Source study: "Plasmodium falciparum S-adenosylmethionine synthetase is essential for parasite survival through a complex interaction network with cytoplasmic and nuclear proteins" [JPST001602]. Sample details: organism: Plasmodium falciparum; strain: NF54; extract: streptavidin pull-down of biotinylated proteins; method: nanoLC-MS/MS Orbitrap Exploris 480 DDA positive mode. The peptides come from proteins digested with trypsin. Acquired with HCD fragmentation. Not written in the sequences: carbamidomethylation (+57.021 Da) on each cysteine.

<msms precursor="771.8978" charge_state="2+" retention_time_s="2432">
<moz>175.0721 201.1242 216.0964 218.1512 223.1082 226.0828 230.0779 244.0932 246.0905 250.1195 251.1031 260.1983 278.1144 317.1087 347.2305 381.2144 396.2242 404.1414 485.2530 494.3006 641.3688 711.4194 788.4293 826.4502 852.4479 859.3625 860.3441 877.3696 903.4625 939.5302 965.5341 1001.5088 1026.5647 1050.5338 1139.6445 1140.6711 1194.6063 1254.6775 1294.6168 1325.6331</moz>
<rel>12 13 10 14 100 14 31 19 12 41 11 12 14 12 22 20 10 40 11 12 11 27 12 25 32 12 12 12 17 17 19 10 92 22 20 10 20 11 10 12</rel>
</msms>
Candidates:
- SSNDISLDLLFYR: 0.99
Molecular formula: C69H107N17O23; Error: +5.5 ppm; Bond coverage: 8 of 12; Stretches of unproven order: F11-R13
Peak labels:
1026.5647: y8
404.1414: b4
711.4194: y5
826.4502: y6
1139.6445: y9
939.5302: y7
175.0721: b2
317.1087: internal-SND
1254.6775: y10
485.2530: y3
Apparently also in the isolation window: SYNEFDFFLYAK (2+), giving y2 218.1512, b2 251.1031, y3 381.2144, y4 494.3006, y5 641.3688, y7 903.4625, y8 1050.5338